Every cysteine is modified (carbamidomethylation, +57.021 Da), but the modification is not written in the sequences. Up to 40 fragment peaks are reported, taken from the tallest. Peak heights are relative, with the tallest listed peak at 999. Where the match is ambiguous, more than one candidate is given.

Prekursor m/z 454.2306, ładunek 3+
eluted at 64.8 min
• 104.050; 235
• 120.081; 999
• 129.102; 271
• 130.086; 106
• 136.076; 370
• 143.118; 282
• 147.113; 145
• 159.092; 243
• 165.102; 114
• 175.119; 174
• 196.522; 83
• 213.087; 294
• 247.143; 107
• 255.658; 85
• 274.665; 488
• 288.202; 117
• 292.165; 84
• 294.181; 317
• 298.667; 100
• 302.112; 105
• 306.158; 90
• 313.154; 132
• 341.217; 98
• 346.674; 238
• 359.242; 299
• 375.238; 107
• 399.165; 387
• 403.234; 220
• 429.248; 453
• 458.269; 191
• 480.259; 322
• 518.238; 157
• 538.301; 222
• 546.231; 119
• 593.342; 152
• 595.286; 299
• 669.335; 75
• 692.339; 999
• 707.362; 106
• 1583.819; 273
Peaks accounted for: 147.113 = y1, 294.181 = y2, 480.259 = y3, 595.286 = y4, 692.339 = y5, 346.674 = y5^2, 292.165 = b2, 538.301 = b4, 669.335 = b5, 129.102 = y1-H2O, 130.086 = y1-NH3, 213.087 = int PD, 247.143 = int VF, 302.112 = int DW, 375.238 = int KVF, 399.165 = int PDW, 546.231 = int PDWF, 120.081 = F immonium, 136.076 = Y immonium, 159.092 = W immonium
Proposed peptide: YKVFMPDWFK, probability 0.99
Molecular formula: C69H93N13O14S
Precursor mass error: +1.0 ppm
Share of listed intensity explained: 60%
Taxon: Sordaria macrospora

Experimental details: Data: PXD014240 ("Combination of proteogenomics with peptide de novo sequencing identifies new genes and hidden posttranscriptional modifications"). Source organism: Sordaria macrospora. Experimental condition: strain: R19027 (wild type); genotype: wild type; genome: PRJNA391581; material: mycelium; time: 7 days; medium: BMM liquid medium; method: trypsin digestion, pH 8. The enzyme used for digestion was trypsin.